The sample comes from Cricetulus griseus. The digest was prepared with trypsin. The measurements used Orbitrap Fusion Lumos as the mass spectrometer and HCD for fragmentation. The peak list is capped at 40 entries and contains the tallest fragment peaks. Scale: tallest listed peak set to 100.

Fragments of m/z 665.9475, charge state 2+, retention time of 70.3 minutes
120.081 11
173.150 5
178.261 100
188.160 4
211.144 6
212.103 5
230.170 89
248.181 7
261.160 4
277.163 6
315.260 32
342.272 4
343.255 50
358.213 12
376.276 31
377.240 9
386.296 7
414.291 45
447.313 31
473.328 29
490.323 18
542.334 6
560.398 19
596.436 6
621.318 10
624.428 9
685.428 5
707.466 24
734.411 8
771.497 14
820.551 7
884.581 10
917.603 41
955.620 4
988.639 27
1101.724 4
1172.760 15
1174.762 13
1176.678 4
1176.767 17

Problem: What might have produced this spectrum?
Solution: (+229.16)-IAPLFLAK(+229.16)
Match confidence: 99%
Could also be: n/a

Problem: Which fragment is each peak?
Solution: F immonium 120.081, internal PL 211.144, tag ion 230.170, internal LF 261.160, a1 315.260, b1 343.255, internal PLF 358.213, y1 376.276, a2 386.296, b2 414.291, y2 447.313, internal PLFLA 542.334, y3 560.398, a4 596.436, b4 624.428, y4 707.466, b5 771.497, y5 820.551, b6 884.581, y6 917.603, b7 955.620, y7 988.639